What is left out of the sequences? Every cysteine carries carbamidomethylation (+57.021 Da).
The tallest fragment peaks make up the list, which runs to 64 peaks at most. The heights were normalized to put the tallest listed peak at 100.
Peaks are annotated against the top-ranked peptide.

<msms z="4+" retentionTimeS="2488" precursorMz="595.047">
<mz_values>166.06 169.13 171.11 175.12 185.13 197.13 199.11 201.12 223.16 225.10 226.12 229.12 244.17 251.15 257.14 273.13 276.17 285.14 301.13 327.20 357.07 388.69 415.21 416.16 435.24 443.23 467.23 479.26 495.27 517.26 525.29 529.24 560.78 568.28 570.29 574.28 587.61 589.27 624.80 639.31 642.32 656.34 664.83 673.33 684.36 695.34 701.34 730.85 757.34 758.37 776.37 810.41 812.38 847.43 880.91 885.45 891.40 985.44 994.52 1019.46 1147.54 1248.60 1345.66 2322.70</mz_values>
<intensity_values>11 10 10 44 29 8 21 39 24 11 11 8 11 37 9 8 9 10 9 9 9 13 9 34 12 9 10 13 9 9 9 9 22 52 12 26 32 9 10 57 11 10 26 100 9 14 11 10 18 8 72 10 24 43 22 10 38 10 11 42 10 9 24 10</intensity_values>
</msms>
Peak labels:
- 175.12: y1
- 467.23: y3
- 568.28: y4
- 639.31: y5
- 776.37: y6
- 388.69: y6^2+
- 891.40: y7
- 1019.46: y8
- 1147.54: y9
- 574.28: y9^2+
- 1248.60: y10
- 624.80: y10^2+
- 1345.66: y11
- 673.33: y11^2+
- 730.85: y12^2+
- 812.38: y13^2+
- 880.91: y14^2+
- 587.61: y14^3+
- 701.34: y17^3+
- 276.17: b2
- 758.37: y6-H2O
- 664.83: y11-NH3^2+
- 171.11: internal PT-CO
- 199.11: internal PT
- 201.12: internal DI-CO
- 223.16: internal IH-CO
- 229.12: internal DI
- 251.15: internal IH
- 273.13: internal HY-CO
- 301.13: internal HY
- 327.20: internal PTK
- 416.16: internal HYD
- 479.26: internal DIIH
- 529.24: internal IHYD
- 570.29: internal PTKQD
Possible peptides:
* FKDIIHYDPTKQDHATYER, probability 99%
PTMs: none
Elemental formula: C107H157N29O33
Calculated monoisotopic mass: 2376.1499 Da
Bond coverage: 14 of 18
Organism: Homo sapiens
Neutral mass: 2376.159 Da

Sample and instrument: Taxon: Homo sapiens. Recorded for this sample: material: cultured colon cancer cells; method: Q Exactive LC-MS/MS. Cleaved with trypsin. Fragmentation type: HCD.